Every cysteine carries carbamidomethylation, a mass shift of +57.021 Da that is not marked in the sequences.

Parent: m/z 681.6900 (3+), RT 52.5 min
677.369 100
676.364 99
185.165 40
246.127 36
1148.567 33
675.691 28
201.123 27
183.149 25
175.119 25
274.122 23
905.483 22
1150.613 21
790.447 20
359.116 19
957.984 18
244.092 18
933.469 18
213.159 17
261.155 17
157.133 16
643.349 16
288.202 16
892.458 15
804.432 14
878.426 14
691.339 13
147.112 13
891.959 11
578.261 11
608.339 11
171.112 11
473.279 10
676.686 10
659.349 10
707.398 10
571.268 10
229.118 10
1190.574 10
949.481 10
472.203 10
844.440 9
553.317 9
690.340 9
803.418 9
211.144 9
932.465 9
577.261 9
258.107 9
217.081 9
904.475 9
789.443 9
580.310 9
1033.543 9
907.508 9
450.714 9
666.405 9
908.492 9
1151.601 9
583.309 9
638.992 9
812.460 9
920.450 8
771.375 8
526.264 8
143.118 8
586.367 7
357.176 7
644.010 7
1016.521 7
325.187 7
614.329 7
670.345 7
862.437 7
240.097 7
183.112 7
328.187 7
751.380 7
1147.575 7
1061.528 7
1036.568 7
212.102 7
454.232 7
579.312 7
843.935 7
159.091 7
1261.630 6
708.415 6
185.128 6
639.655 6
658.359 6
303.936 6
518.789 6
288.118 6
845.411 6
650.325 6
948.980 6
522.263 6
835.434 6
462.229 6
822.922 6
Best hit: no confident match
Precursor neutral mass: 2042.048 Da

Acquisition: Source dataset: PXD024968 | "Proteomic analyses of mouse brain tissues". The sample was sourced from Mus musculus. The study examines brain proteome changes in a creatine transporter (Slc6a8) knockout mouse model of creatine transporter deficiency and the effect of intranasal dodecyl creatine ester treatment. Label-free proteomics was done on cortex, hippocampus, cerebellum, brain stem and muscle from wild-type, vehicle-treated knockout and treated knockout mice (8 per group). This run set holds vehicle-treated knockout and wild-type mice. The sample was digested using trypsin. The mass spectrometer used was Q Exactive HF, with HCD as the fragmentation method.